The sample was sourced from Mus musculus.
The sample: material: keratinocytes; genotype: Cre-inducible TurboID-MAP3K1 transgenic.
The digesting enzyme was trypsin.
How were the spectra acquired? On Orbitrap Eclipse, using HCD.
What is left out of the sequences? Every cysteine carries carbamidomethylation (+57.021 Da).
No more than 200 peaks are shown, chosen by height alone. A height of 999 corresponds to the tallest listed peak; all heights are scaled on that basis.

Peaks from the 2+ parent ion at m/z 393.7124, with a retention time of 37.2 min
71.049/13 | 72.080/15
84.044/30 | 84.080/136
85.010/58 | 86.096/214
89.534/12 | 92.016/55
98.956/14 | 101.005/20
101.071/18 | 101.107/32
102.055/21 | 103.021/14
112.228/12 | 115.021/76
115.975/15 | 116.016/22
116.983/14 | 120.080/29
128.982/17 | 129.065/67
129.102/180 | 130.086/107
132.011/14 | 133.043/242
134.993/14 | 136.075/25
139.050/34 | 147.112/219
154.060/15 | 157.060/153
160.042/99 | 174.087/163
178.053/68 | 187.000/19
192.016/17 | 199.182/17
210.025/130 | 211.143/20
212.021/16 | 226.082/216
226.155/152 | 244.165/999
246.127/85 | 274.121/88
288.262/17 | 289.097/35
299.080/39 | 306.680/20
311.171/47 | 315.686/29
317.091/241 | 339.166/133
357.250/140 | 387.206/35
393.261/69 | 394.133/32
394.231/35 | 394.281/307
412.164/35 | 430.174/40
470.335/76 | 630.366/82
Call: [Formyl]-GACLLPK - probable, 85%
Mods: formylation on the N-terminus
Monoisotopic mass: 785.4106 Da
Precursor mass error: -0.4 ppm
Explained intensity: 64%
Neutral mass: 785.410 Da
Stretches of unproven order: G1-A2
Peak labels: y1 (147.112), y2 (244.165), y3 (357.250), y4 (470.335), y5 (630.366), y5++ (315.686), b2 (157.060), b3 (317.091), b4 (430.174), y1-H2O (129.102), y1-NH3 (130.086), y2-H2O (226.155), b2-H2O (139.050), b3-H2O (299.080), b4-H2O (412.164), a2 (129.065), a3 (289.097), int. LP (211.143), int. CL-CO (246.127), int. CL (274.121), int. CLL (387.206), immonium K-NH3 (84.080), immonium L/I (86.096), immonium K (101.107), immonium C(cam) (133.043)